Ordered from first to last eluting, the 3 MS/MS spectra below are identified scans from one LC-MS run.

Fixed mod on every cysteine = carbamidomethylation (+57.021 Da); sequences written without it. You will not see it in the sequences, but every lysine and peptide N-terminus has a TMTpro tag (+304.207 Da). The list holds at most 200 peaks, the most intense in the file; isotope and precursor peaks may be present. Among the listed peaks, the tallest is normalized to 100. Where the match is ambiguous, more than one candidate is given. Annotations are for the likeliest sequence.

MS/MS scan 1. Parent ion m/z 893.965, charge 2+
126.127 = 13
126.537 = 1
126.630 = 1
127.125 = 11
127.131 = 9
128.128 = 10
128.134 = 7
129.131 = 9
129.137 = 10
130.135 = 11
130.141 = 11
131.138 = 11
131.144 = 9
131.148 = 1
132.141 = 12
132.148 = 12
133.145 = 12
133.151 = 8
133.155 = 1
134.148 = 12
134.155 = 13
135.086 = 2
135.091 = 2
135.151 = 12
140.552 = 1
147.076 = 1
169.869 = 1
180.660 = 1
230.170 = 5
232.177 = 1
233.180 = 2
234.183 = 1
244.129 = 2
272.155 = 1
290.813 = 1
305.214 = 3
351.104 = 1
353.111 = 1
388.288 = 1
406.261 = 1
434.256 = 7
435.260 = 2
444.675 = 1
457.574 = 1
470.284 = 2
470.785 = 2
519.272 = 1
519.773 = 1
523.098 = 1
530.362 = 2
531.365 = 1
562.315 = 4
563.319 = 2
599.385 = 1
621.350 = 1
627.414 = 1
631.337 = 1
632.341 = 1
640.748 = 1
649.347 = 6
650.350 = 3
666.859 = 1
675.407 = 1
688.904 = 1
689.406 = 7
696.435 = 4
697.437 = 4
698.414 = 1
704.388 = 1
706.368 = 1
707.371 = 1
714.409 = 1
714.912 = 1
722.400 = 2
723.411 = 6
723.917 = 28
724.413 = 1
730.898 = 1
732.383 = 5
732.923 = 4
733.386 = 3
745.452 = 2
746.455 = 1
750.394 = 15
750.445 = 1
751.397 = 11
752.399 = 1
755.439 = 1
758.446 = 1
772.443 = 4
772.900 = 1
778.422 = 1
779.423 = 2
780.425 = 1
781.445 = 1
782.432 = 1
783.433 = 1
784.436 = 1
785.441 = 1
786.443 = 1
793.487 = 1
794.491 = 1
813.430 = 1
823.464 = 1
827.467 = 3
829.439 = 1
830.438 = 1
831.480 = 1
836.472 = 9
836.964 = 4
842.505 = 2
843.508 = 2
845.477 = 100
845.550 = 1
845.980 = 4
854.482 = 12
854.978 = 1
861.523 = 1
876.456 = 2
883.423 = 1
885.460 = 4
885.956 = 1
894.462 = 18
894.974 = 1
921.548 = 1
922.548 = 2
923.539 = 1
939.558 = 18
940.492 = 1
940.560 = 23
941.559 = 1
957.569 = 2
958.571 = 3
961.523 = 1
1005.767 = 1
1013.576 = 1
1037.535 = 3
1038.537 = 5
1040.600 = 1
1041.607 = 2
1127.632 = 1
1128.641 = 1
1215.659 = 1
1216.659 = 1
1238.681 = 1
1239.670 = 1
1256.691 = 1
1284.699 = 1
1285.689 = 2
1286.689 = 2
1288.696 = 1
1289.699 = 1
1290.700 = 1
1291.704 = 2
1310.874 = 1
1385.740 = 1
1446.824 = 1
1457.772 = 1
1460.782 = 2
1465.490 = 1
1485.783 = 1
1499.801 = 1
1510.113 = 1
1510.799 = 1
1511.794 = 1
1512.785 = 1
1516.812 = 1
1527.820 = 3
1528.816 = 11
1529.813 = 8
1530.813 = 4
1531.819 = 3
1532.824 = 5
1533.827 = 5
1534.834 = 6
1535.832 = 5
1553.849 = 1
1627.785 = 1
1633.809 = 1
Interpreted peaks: 939.558 = y6-H3PO4; 750.394 = b4; 134.155 = reporter; 126.127 = reporter; 135.151 = reporter; 132.141 = reporter; 133.145 = reporter; 132.148 = reporter; 134.148 = reporter; 751.397 = b4 iso1; 131.138 = reporter; 127.125 = reporter; 130.135 = reporter; 130.141 = reporter; 128.128 = reporter; 129.137 = reporter; 127.131 = reporter; 129.131 = reporter; 131.144 = reporter; 133.151 = reporter; 128.134 = reporter; 434.256 = b1; 649.347 = b3; 723.411 = b8-H3PO4++; 732.383 = b4-H2O; 562.315 = b2; 885.460 = prec-NH3++; 733.386 = b4-H2O iso1; 1037.535 = y6; 650.350 = b3 iso1; 305.214 = whole tag; 722.400 = a4; 435.260 = b1 iso1; 843.508 = y5-H3PO4 iso1; 745.452 = y4-H3PO4; 842.505 = y5-H3PO4; 470.284 = y6-H3PO4++; 563.319 = b2 iso1; 244.129 = y2; 621.350 = a3; 406.261 = a1; 688.904 = b7++; 746.455 = y4-H3PO4 iso1; 631.337 = b3-H2O; 1040.600 = y7-H3PO4; 627.414 = internal-PPK; 519.272 = y6++; 519.773 = y6++ iso1; 885.956 = prec-NH3++ iso1; 1127.632 = y8-H3PO4; 133.155 = reporter; 752.399 = b4 iso2; 829.439 = b5-H2O; 632.341 = b3-H2O iso1; 131.148 = reporter; 147.076 = y1
Peptide: EQSTPPKS(ph)PQ
Assignment confidence: very high, 99%
Organism: Homo sapiens

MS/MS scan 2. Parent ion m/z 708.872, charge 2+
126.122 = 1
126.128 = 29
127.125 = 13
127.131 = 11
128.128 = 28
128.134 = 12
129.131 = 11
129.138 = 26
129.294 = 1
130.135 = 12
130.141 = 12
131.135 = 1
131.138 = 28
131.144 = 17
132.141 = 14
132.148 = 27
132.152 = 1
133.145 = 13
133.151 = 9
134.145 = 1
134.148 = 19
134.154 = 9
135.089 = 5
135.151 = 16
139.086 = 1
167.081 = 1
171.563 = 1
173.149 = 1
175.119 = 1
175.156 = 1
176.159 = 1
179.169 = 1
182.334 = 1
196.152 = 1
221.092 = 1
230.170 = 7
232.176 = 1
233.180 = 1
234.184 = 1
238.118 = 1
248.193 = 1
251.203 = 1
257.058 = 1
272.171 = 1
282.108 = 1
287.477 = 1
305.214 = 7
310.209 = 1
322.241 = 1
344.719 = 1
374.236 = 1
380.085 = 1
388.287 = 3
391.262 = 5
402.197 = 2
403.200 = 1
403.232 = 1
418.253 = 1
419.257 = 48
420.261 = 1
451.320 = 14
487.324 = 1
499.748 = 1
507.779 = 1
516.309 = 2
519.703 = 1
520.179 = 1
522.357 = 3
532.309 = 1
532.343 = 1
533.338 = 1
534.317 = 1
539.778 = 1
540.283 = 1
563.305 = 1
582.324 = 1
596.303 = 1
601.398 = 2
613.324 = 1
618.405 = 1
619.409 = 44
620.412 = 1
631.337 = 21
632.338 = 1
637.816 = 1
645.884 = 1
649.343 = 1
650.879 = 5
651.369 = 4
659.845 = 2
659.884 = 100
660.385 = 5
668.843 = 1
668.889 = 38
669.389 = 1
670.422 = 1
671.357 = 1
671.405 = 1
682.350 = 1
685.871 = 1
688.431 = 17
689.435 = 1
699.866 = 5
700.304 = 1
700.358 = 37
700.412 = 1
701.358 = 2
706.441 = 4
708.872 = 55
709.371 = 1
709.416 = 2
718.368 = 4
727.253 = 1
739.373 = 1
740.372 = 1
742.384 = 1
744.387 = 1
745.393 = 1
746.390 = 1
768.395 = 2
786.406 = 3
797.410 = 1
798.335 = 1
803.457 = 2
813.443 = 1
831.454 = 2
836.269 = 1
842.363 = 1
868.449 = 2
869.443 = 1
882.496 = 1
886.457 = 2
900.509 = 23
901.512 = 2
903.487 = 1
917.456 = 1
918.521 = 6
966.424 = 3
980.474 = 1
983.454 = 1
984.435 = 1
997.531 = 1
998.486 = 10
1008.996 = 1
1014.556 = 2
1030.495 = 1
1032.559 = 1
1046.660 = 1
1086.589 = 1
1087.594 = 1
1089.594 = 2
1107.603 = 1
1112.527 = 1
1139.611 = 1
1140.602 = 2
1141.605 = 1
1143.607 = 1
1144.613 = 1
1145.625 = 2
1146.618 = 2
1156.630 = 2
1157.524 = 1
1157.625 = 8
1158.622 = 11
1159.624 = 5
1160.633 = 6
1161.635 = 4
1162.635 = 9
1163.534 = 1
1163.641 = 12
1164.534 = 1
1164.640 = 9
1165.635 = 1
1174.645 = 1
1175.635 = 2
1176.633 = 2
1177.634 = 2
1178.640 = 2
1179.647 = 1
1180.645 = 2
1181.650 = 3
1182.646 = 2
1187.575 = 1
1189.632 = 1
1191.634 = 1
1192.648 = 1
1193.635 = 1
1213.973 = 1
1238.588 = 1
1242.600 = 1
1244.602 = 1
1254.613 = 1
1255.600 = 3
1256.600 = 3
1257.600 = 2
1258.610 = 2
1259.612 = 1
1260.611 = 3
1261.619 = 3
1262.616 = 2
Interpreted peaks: 659.884 = prec-H3PO4++; 708.872 = prec++; 419.257 = b1; 619.409 = y3; 700.358 = prec-NH3++; 126.128 = reporter; 128.128 = reporter; 131.138 = reporter; 132.148 = reporter; 129.138 = reporter; 900.509 = y6-H3PO4; 631.337 = b3; 134.148 = reporter; 131.144 = reporter; 688.431 = y4-H3PO4; 135.151 = reporter; 132.141 = reporter; 451.320 = y1; 133.145 = reporter; 127.125 = reporter; 130.135 = reporter; 130.141 = reporter; 128.134 = reporter; 129.131 = reporter; 127.131 = reporter; 998.486 = y6; 133.151 = reporter; 134.154 = reporter; 305.214 = whole tag; 391.262 = a1; 699.866 = prec-H2O++; 660.385 = prec-H3PO4++ iso1; 786.406 = y4; 522.357 = y2; 966.424 = b6; 768.395 = y4-H2O; 868.449 = b6-H3PO4; 803.457 = y5-H3PO4; 601.398 = y3-H2O; 516.309 = b2; 901.512 = y6-H3PO4 iso1; 709.371 = prec++ iso1; 797.410 = b5-H3PO4; 620.412 = y3 iso1; 798.335 = b4; 344.719 = y4-H3PO4++; 499.748 = y6++; 980.474 = y6-H2O; 380.085 = internal-PDS(ph); 131.135 = reporter; 132.152 = reporter; 420.261 = b1 iso1; 126.122 = reporter; 689.435 = y4-H3PO4 iso1; 632.338 = b3 iso1; 613.324 = b3-H2O; 134.145 = reporter
Peptide: NPDS(ph)PAK
Assignment confidence: very high, 99%
Organism: Homo sapiens

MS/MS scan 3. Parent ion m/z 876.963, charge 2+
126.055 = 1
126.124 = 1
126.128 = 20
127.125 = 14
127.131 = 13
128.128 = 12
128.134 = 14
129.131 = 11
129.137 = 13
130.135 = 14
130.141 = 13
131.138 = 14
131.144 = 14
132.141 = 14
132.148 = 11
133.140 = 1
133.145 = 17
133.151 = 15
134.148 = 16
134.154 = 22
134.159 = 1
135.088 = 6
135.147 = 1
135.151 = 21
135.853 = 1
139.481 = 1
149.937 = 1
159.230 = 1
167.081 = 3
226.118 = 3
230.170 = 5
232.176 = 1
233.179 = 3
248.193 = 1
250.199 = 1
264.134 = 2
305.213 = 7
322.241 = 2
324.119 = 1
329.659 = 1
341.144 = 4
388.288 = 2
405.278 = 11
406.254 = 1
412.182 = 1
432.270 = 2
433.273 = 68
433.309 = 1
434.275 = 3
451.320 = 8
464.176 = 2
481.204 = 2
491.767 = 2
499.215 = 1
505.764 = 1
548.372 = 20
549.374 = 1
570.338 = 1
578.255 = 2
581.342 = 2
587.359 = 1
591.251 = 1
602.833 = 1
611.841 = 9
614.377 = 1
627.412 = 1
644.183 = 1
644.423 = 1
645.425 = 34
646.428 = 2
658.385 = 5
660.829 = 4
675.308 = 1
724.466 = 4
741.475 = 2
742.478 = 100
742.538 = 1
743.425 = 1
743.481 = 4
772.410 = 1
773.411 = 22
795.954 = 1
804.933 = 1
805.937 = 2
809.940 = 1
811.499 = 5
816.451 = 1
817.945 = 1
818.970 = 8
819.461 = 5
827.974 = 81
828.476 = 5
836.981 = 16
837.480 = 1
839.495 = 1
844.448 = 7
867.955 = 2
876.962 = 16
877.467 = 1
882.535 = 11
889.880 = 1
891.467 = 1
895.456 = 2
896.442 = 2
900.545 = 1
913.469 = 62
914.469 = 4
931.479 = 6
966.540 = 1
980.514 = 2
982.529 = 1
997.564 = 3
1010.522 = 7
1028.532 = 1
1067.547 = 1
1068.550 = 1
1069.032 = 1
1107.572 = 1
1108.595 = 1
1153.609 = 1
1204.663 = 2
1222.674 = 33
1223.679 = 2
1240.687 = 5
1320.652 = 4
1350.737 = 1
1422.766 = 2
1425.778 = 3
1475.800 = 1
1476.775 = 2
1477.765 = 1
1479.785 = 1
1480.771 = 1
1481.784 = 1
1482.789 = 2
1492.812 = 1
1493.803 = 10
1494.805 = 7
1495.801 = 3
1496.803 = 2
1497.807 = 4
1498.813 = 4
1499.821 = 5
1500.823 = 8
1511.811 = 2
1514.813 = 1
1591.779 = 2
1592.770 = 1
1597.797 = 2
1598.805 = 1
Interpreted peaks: 742.478 = y4; 827.974 = prec-H3PO4++; 433.273 = b1; 913.469 = b6-H3PO4; 645.425 = y3; 1222.674 = y9-H3PO4; 773.411 = b4; 134.154 = reporter; 135.151 = reporter; 548.372 = y2; 126.128 = reporter; 133.145 = reporter; 134.148 = reporter; 876.962 = prec++; 133.151 = reporter; 131.144 = reporter; 127.125 = reporter; 131.138 = reporter; 132.141 = reporter; 130.135 = reporter; 128.134 = reporter; 127.131 = reporter; 129.137 = reporter; 130.141 = reporter; 128.128 = reporter; 882.535 = y6-H3PO4; 132.148 = reporter; 129.131 = reporter; 405.278 = a1; 611.841 = y9-H3PO4++; 451.320 = y1; 305.213 = whole tag; 844.448 = b5; 1010.522 = b7-H3PO4; 811.499 = y5-H3PO4; 658.385 = b3; 828.476 = prec-H3PO4++ iso1; 1320.652 = y9; 914.469 = b6-H3PO4 iso1; 660.829 = y9++; 724.466 = y4-H2O; 743.481 = y4 iso1; 341.144 = internal-PQD; 226.118 = internal-PQ; 997.564 = y7-H3PO4; 434.275 = b1 iso1; 646.428 = y3 iso1; 980.514 = y6; 867.955 = prec-H2O++; 1223.679 = y9-H3PO4 iso1; 891.467 = y5-H2O; 134.159 = reporter; 135.147 = reporter; 412.182 = internal-PQDA; 1107.572 = b8-H3PO4; 549.374 = y2 iso1; 877.467 = prec++ iso1; 433.309 = y1-H2O; 126.124 = reporter; 627.412 = y3-H2O; 816.451 = a5; 406.254 = y5-H3PO4++; 133.140 = reporter
Peptide: QPQDAS(ph)PPPK
Assignment confidence: very high, 99%
Organism: Homo sapiens

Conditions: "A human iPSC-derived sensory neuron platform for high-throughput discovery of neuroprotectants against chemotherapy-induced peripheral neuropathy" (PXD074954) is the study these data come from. The biological material was derived from Homo sapiens. The study builds a human iPSC-derived sensory neuron model of paclitaxel-induced axon degeneration and screens kinase inhibitors for neuroprotection, identifying STE20 kinases (MAP4K4, MINK1, TNIK) as targets. This dataset holds the 24 high-pH reversed-phase fractions of one TMTpro 18plex phosphoproteome multiplex, in which the compared conditions are mixed within each run. Sample details: run type: fraction series; extract: Fe-NTA phosphopeptide enrichment; fraction: 14. Enzyme: trypsin. Fragment spectra were generated by HCD and measured on Orbitrap Ascend.